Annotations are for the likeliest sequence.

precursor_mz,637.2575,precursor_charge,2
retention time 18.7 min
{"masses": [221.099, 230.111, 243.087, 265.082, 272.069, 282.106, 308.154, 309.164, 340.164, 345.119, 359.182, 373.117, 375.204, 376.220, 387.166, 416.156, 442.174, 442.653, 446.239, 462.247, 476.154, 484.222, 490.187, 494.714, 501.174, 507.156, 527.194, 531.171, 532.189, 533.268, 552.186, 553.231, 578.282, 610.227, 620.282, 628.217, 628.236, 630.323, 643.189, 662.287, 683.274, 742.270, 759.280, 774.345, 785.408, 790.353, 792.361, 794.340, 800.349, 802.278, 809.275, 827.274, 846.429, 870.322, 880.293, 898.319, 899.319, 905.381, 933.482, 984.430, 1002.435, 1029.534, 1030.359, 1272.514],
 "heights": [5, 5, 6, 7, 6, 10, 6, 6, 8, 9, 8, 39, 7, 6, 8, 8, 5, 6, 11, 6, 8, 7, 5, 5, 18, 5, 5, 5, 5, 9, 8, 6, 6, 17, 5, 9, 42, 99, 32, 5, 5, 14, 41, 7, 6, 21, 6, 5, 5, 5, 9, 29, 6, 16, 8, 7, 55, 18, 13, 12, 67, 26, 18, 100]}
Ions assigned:
ion	m/z
b2	272.069
internal-C(+57.02)PS	345.119
internal-C(+57.02)PD	373.117
y3	375.204
y7-NH3++	387.166
internal-C(+57.02)PSA	416.156
y4	446.239
internal-PSAMP	484.222
y5	533.268
internal-PDC(+57.02)PSA	628.236
y6	630.323
y7	790.353
y8	905.381
y9-H2O	984.430
y9	1002.435
b9	1030.359
Top candidate: (-17.03)-QC(+57.02)PDC(+57.02)PSAMPK - confident, 99%
Modified residues: cyclisation to pyroglutamate on the N-terminus, carbamidomethylation on C2 and carbamidomethylation on C5
Calculated mass: 1272.4937 Da
Mass error: +5.3 ppm
Measured neutral mass: 1272.500 Da

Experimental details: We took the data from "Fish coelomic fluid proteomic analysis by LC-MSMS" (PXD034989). Digested with trypsin. Measurements were performed with timsTOF Pro as the instrument.